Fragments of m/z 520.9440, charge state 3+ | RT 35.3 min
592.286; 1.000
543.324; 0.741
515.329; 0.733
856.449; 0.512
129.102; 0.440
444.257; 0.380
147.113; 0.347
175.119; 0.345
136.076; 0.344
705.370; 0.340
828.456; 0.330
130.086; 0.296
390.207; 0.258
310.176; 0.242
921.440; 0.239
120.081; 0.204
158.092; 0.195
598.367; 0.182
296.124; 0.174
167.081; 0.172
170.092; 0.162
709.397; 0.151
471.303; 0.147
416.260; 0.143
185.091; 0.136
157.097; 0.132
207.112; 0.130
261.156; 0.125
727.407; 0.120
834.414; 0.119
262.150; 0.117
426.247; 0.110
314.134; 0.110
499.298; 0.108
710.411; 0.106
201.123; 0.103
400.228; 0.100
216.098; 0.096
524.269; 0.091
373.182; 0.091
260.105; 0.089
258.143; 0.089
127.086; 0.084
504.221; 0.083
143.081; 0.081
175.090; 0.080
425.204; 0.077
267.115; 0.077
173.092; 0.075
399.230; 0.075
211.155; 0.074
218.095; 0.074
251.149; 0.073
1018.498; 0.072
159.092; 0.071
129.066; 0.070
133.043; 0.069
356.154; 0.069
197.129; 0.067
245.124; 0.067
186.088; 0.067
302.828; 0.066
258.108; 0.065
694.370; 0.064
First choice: RVSTVPSEIAMQSR (0.99)
Formula: C64H113N21O22S; Matched intensity: 64%; Bond coverage: 9 of 13; Precursor neutral mass: 1559.810 Da; Order taken from the database: R1-T4, A10-M11
Peak annotations: 592.286 y5; 543.324 b5; 515.329 a5; 856.449 b8; 444.257 b4; 175.119 y1; 705.370 y6; 828.456 a8; 390.207 y3; 921.440 y8; 120.081 b2-NH3^2; 158.092 y1-NH3; 296.124 internal PSE-H2O; 167.081 internal PS-H2O; 709.397 b7-H2O; 416.260 a4; 185.091 internal PS; 157.097 internal PS-CO; 727.407 b7; 834.414 y7; 262.150 y2; 426.247 b4-H2O; 314.134 internal PSE; 201.123 internal TV; 216.098 internal QS; 373.182 y3-NH3; 260.105 internal MQ; 504.221 y4-NH3; 1018.498 y9; 197.129 internal VP; 245.124 y2-NH3

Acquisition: Species listed for the study: Candida albicans and Proteus mirabilis HI4320. Conditions of this sample: strain: HI4320; medium: KBM cell culture medium; treatment: none (unconditioned medium); time: 5 h. Digestion of the proteins employed trypsin. Measurements were performed with Q Exactive HF as the instrument.